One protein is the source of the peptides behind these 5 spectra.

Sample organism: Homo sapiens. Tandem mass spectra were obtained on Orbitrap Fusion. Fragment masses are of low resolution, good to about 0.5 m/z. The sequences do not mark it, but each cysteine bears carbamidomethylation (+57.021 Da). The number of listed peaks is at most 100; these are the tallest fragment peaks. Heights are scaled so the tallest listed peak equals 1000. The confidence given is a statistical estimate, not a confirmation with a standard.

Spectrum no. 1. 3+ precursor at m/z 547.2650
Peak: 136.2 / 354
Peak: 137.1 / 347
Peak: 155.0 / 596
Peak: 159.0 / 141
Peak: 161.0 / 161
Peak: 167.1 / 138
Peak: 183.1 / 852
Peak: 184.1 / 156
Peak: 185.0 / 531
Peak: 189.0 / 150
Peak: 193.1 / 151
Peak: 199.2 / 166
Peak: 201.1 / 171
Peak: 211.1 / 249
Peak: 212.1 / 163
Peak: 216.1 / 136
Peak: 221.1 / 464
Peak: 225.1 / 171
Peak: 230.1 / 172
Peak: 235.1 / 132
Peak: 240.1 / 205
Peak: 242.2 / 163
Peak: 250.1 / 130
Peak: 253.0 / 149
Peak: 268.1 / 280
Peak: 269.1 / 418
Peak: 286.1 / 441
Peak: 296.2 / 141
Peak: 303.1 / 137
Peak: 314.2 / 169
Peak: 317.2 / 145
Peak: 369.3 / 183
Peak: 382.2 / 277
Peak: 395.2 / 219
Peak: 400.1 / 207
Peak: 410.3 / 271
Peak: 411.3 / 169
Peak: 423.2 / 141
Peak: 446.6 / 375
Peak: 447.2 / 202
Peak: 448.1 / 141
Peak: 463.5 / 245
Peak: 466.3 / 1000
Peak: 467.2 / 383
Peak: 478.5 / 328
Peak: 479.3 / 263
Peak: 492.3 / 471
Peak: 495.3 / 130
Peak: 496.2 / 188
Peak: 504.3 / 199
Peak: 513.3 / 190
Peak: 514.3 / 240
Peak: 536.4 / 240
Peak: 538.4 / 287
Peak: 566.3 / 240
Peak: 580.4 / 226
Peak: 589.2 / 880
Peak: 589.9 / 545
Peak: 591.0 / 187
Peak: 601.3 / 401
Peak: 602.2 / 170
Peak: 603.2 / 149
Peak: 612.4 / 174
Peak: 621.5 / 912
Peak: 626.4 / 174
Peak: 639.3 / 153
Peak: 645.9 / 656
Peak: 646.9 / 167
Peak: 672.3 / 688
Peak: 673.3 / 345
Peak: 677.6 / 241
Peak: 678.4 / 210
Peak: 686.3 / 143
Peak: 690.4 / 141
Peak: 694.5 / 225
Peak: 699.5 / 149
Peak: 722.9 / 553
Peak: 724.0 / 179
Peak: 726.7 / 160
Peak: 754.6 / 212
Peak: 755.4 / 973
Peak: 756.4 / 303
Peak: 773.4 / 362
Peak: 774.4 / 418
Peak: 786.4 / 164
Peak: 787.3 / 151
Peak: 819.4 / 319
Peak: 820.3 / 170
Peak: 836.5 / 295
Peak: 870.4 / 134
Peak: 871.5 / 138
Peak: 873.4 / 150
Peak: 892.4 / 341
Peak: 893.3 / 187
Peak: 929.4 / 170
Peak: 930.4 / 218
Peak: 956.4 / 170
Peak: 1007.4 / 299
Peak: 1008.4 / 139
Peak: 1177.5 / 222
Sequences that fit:
- MGPLGLDHM[Oxidation]ASSIER[Label:13C(6)15N(4)]	99%
Ion assignments:
185.0: y1
314.2: y2
514.3: y4
601.3: y5
672.3: y6
819.4: y7
956.4: y8
536.4: y9++
621.5: y11++
726.7: y13++
755.4: y14++
189.0: b2
286.1: b3
167.1: y1-H2O
296.2: y2-H2O
496.2: y4-H2O
268.1: b3-H2O
161.0: a2
410.3: y7++ or y3-NH3
602.2: y5 isotope
673.3: y6 isotope
820.3: y7 isotope

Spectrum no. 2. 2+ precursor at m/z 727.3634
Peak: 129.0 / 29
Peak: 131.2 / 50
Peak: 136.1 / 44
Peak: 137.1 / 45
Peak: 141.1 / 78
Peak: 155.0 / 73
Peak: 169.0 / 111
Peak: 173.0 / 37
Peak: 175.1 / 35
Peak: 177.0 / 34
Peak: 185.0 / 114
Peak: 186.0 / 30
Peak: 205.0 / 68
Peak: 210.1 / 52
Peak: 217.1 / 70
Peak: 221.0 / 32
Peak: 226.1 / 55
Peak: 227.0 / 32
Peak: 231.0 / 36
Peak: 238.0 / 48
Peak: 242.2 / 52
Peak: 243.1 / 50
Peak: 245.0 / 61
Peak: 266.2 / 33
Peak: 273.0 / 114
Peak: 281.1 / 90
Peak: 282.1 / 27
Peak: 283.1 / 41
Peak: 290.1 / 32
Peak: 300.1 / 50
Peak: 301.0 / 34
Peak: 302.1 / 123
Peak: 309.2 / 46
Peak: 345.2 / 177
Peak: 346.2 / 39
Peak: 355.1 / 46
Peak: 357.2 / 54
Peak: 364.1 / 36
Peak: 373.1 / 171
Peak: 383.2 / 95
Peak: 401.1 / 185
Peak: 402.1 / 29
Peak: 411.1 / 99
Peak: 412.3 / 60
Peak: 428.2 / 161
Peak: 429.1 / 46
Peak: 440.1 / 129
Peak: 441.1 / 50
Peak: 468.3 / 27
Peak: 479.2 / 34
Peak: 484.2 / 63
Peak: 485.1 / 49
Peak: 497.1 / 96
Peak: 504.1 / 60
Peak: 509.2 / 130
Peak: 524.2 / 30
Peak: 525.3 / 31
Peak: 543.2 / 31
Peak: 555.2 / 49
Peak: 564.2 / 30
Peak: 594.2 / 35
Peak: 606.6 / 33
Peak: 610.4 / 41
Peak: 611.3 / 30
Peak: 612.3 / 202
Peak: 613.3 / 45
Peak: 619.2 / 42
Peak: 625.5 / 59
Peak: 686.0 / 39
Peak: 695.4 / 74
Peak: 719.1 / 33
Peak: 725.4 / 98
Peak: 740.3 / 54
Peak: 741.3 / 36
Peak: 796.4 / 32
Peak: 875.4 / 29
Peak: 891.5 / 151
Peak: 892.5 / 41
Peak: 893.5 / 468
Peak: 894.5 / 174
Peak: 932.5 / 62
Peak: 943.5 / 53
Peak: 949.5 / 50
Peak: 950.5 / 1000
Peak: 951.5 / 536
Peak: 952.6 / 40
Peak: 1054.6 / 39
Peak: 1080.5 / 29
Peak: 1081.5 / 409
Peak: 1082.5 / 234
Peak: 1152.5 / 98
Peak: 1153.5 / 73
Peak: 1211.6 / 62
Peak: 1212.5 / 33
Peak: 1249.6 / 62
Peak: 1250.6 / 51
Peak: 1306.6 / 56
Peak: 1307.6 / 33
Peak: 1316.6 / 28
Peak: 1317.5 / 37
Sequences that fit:
- M[Oxidation]GPAMGPALGAGIER[Label:13C(6)15N(4)]	99%
Ion assignments:
185.0: y1
484.2: y4
555.2: y5
612.3: y6
725.4: y7
796.4: y8
893.5: y9
950.5: y10
1081.5: y11
1152.5: y12
1249.6: y13
1306.6: y14
205.0: b2
302.1: b3
373.1: b4
504.1: b5
875.4: y9-H2O
932.5: y10-H2O
355.1: b4-H2O
543.2: b6-H2O
177.0: a2
345.2: a4
613.3: y6 isotope
894.5: y9 isotope
951.5: y10 isotope
1082.5: y11 isotope
1153.5: y12 isotope
1250.6: y13 isotope
1307.6: y14 isotope

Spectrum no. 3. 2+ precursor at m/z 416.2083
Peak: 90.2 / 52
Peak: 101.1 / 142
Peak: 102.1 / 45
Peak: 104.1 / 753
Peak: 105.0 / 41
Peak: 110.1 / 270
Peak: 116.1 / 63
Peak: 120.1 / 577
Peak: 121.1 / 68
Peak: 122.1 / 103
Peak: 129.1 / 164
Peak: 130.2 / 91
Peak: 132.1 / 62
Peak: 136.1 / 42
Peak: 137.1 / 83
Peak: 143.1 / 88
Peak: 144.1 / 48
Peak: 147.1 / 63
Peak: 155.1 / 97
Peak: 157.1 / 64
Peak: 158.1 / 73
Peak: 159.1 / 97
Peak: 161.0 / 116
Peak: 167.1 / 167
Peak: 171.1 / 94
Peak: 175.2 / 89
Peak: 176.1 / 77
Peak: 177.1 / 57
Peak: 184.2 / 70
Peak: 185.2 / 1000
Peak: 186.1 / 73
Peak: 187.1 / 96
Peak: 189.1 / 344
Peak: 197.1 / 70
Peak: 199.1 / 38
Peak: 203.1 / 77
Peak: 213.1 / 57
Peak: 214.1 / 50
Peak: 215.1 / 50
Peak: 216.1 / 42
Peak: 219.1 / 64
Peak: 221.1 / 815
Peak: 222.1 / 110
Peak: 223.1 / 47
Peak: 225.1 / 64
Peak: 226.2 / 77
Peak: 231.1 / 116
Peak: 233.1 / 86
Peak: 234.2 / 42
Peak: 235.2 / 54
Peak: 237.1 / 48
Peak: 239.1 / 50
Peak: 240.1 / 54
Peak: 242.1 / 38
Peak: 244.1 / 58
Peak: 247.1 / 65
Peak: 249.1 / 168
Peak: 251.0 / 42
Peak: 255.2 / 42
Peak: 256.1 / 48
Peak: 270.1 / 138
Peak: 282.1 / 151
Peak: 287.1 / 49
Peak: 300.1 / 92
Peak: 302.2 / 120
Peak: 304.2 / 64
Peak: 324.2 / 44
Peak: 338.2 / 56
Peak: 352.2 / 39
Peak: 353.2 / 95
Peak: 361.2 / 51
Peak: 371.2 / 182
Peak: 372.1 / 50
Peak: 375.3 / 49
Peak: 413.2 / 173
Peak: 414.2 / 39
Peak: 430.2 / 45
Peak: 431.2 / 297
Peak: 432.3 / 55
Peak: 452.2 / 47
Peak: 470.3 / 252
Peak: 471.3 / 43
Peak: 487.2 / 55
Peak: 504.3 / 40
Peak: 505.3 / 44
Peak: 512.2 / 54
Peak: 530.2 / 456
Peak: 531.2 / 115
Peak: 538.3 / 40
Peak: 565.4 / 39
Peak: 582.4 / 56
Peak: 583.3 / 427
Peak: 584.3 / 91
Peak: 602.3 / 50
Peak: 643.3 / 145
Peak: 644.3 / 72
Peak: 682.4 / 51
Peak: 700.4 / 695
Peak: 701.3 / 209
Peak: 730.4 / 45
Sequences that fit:
- MGLVMDR[Label:13C(6)15N(4)]	99%
Ion assignments:
185.2: y1
300.1: y2
431.2: y3
530.2: y4
643.3: y5
700.4: y6
189.1: b2
302.2: b3
167.1: y1-H2O
413.2: y3-H2O
682.4: y6-H2O
171.1: b2-H2O
161.0: a2
432.3: y3 isotope
531.2: y4 isotope
644.3: y5 isotope
701.3: y6 isotope

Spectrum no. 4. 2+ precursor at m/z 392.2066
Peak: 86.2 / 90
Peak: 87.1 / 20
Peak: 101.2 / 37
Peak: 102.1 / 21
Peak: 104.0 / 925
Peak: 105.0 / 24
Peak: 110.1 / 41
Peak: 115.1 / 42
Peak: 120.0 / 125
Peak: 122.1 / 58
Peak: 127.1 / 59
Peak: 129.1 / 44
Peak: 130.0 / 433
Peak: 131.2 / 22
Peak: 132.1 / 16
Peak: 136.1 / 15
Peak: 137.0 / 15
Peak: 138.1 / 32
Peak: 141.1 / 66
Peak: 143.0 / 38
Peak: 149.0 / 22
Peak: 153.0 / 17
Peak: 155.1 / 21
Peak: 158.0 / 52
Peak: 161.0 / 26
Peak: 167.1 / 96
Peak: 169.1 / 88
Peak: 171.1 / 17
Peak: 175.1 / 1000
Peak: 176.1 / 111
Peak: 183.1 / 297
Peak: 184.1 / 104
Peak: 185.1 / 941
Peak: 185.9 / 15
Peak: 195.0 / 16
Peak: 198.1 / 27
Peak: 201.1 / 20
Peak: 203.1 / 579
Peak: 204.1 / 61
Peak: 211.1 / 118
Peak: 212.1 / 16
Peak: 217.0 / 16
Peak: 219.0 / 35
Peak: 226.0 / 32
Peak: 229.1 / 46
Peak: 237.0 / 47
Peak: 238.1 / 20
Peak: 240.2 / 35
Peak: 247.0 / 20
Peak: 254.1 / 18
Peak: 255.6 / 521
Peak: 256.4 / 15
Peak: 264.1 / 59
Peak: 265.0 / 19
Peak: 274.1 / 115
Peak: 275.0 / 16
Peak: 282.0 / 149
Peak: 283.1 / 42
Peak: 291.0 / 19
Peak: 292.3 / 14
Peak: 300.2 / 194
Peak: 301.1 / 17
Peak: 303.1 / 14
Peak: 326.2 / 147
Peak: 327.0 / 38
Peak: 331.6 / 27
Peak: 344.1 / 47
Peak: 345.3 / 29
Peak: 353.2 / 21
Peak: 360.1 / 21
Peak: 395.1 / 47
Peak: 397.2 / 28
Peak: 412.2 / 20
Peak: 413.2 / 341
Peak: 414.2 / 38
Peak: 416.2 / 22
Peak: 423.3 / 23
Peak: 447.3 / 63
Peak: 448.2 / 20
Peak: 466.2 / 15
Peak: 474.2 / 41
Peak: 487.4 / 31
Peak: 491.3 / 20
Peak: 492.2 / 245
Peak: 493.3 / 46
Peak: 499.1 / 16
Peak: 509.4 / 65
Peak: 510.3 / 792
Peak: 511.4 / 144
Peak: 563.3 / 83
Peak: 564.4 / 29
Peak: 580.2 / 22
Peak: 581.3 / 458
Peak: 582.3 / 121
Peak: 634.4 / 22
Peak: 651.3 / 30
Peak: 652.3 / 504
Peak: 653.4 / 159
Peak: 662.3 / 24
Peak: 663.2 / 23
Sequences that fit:
- MAAPIDR[Label:13C(6)15N(4)]	99%
Ion assignments:
185.1: y1
300.2: y2
413.2: y3
510.3: y4
255.6: y4++
581.3: y5
652.3: y6
203.1: b2
274.1: b3
167.1: y1-H2O
492.2: y4-H2O
563.3: y5-H2O
353.2: b4-H2O
175.1: a2
282.0: y2-H2O or y5-H2O++
414.2: y3 isotope
511.4: y4 isotope
582.3: y5 isotope
653.4: y6 isotope

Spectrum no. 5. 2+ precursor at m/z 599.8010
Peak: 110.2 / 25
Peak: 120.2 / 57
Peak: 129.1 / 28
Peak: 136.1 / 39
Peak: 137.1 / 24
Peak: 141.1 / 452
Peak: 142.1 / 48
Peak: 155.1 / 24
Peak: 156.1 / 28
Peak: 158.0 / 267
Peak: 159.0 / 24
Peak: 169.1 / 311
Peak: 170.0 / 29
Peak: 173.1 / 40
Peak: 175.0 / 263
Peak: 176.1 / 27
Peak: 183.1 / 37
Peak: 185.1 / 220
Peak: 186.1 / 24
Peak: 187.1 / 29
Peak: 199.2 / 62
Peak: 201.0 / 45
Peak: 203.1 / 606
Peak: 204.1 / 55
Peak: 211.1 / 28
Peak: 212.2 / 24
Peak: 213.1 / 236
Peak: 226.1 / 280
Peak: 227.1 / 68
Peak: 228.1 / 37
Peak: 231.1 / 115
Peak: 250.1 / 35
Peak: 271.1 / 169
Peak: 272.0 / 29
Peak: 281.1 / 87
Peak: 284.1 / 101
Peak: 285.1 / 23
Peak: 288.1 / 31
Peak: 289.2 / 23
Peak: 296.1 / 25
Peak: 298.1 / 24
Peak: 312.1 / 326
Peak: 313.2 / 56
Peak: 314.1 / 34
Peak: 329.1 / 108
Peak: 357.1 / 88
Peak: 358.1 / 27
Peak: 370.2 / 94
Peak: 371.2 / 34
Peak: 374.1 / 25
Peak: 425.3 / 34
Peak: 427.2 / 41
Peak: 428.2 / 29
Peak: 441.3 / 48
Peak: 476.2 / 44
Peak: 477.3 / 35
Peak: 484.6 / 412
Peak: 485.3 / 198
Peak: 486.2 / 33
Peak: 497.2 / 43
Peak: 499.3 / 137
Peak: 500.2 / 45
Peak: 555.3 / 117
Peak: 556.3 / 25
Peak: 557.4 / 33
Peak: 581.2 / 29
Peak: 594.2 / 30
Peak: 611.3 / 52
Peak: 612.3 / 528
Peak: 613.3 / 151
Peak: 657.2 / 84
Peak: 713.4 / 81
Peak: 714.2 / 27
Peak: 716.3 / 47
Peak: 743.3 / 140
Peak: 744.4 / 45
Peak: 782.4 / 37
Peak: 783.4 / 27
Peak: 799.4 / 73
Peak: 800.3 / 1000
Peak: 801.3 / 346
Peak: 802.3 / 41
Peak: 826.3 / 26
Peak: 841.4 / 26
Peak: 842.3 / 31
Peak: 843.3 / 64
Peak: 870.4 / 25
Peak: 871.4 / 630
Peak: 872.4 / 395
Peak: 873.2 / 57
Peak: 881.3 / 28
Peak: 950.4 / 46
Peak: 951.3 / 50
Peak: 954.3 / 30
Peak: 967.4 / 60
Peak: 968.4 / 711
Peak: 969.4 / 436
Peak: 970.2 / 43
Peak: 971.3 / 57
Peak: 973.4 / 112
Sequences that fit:
- MVPAGMGAGLER[Label:13C(6)15N(4)]	99%
Ion assignments:
185.1: y1
314.1: y2
427.2: y3
555.3: y5
612.3: y6
743.3: y7
800.3: y8
871.4: y9
968.4: y10
484.6: y10++
231.1: b2
296.1: y2-H2O
782.4: y8-H2O
950.4: y10-H2O
213.1: b2-H2O
203.1: a2
556.3: y5 isotope
613.3: y6 isotope
744.4: y7 isotope
801.3: y8 isotope
872.4: y9 isotope
969.4: y10 isotope

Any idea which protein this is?
Heterogeneous nuclear ribonucleoprotein M (HNRNPM, P52272).

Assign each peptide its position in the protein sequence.
MGLVMDR (437-443), MGPLGLDHMASSIER (457-471), MAAPIDR (497-503), MVPAGMGAGLER (532-543), MGPAMGPALGAGIER (592-606).

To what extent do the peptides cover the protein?
Coverage = 56/730 residues = 8%.